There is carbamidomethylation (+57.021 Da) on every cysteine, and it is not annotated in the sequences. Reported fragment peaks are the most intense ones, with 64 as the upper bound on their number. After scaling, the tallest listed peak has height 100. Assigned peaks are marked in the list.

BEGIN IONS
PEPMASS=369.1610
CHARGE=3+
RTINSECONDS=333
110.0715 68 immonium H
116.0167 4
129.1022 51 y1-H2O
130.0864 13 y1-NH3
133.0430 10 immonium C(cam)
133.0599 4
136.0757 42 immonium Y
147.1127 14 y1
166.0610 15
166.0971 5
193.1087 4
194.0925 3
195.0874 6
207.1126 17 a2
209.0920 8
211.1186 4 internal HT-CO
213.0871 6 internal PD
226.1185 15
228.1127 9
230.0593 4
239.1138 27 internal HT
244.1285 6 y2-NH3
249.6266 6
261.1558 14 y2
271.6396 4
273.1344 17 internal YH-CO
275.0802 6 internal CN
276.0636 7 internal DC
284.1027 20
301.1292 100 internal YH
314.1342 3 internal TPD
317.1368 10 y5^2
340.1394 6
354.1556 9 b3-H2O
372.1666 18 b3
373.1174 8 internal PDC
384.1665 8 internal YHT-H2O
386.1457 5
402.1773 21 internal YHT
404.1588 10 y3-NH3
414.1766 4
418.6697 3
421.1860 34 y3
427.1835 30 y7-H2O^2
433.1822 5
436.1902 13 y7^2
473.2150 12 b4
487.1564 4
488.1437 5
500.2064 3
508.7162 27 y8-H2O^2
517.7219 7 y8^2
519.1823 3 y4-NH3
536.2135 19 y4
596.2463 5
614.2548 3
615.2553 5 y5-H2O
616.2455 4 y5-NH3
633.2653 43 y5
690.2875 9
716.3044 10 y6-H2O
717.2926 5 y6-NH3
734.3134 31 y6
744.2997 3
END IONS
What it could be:
- AYHTPDCNK, 0.99
Modifications: only the fixed ones | Calculated mass: 1104.4658 Da | Explained intensity: 82% | From protein: Betaine--homocysteine S-methyltransferase 1 (BHMT, Q93088) | Location: 250-258 | Protein's organism: Homo sapiens | Observed mass: 1104.461 Da

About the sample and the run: Species sampled: Homo sapiens. Fragment ions were generated by HCD.